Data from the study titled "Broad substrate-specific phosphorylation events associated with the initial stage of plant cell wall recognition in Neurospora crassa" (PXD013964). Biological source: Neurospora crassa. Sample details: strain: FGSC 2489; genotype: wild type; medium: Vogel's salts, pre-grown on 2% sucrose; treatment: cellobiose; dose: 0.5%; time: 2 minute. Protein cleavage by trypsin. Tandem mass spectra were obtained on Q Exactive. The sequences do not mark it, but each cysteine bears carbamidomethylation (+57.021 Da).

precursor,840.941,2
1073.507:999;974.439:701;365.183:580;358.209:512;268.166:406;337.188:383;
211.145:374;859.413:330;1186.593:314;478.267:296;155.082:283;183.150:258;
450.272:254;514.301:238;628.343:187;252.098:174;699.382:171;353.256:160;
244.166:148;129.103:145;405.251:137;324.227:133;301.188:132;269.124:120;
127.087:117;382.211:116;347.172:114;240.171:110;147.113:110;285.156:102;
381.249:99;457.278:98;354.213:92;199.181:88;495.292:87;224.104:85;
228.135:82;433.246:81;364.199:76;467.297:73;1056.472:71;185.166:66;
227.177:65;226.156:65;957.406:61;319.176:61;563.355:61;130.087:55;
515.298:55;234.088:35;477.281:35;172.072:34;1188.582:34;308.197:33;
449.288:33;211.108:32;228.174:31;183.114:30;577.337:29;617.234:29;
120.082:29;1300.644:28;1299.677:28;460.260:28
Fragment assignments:
y1 +K 147.113
y2 +P 244.166
y3 +G 301.188
y4 +G 358.209
y5 +V 457.278
y6 +G 514.301
y7 +N 628.343
y8 +A 699.382
y9 +C 859.413
y10 +D 974.439
y11 +V 1073.507
y12 +I 1186.593
y13 +L 1299.677
b2 +IN 228.135
b3 +G 285.156
b4 +P 382.211
b5 +L 495.292
y1-H2O 129.103
y1-NH3 130.087
y2-H2O 226.156
y10-NH3 957.406
y11-NH3 1056.472
b2-NH3 211.108
b4-H2O 364.199
b4-NH3 365.183
b5-H2O 477.281
b5-NH3 478.267
a4 354.213
a5 467.297
internal GP-CO 127.087
internal GP 155.082
internal NG 172.072
internal PL-CO 183.150
internal LI-CO 199.181
internal PL 211.145
internal LI 227.177
internal GPL 268.166
internal NGP 269.124
internal PLI 324.227
internal GPLI 381.249
Candidates, best first:
1. INGPLIVDCANGVGGPK: very strong
Elemental formula: C72H121N21O23S; Theoretical neutral mass: 1679.8665 Da; Intensity explained: 79%; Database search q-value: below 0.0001; Measured neutral mass: 1679.867 Da; Order taken from the database: I1-N2